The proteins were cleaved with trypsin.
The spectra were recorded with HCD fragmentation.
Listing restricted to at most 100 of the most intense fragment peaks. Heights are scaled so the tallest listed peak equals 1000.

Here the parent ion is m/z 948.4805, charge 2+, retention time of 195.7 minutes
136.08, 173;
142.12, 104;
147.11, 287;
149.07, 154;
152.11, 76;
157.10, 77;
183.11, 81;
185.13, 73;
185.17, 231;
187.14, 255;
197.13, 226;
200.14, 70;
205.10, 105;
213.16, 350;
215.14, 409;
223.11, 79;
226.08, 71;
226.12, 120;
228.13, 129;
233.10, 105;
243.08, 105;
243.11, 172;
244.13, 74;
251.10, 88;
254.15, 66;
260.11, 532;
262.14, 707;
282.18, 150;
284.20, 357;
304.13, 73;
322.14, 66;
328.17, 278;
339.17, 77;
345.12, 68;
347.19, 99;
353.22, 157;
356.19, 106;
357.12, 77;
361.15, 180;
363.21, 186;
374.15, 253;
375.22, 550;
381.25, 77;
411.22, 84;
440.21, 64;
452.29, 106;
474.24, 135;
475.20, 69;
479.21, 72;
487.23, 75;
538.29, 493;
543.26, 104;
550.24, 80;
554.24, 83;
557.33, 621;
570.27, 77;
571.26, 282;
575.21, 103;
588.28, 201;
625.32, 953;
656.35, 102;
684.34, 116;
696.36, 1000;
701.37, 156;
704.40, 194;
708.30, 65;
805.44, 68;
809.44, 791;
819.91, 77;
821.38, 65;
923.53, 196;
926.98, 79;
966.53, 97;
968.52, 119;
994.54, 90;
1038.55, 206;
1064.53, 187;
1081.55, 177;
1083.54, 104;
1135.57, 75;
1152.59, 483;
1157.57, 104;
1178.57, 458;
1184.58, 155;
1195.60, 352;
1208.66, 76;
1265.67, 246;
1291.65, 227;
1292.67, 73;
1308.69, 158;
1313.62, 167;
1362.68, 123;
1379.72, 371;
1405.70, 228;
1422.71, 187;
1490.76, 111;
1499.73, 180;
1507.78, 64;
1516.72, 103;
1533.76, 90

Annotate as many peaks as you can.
[(147.11, "y1 +K"), (262.14, "y2 +D"), (375.22, "y3 +L"), (538.29, "y4 +Y"), (625.32, "y5 +S"), (696.36, "y6 +A"), (809.44, "y7 +L"), (966.53, "y8 +R(cit)"), (1081.55, "y9 +D"), (1195.60, "y10 +N"), (1308.69, "y11 +L"), (1422.71, "y12 +N"), (215.14, "b2 +LT"), (474.24, "b4 +MQ"), (588.28, "b5 +N"), (701.37, "b6 +L"), (244.13, "y2-H2O"), (1064.53, "y9-NH3"), (1178.57, "y10-NH3"), (1291.65, "y11-NH3"), (1405.70, "y12-NH3"), (1533.76, "y13-NH3"), (197.13, "b2-H2O"), (328.17, "b3-H2O"), (570.27, "b5-H2O"), (571.26, "b5-NH3"), (684.34, "b6-NH3"), (187.14, "a2"), (185.13, "int. LA"), (200.14, "int. NL-CO"), (205.10, "int. TM-CO"), (223.11, "int. SY-CO"), (228.13, "int. NL"), (233.10, "int. TM"), (243.11, "int. QN"), (251.10, "int. SY"), (260.11, "int. MQ"), (304.13, "int. ASY-H2O"), (322.14, "int. ASY"), (356.19, "int. QNL"), (361.15, "int. TMQ"), (374.15, "int. MQN"), (475.20, "int. TMQN"), (479.21, "int. SYLD"), (487.23, "int. MQNL"), (136.08, "imm. Y")]

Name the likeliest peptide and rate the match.
LTMQNLNDR(cit)LASYLDK (confident)

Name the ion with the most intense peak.
m/z 696.36 represents y6, namely the last 6 residues (ASYLDK), charge 1+.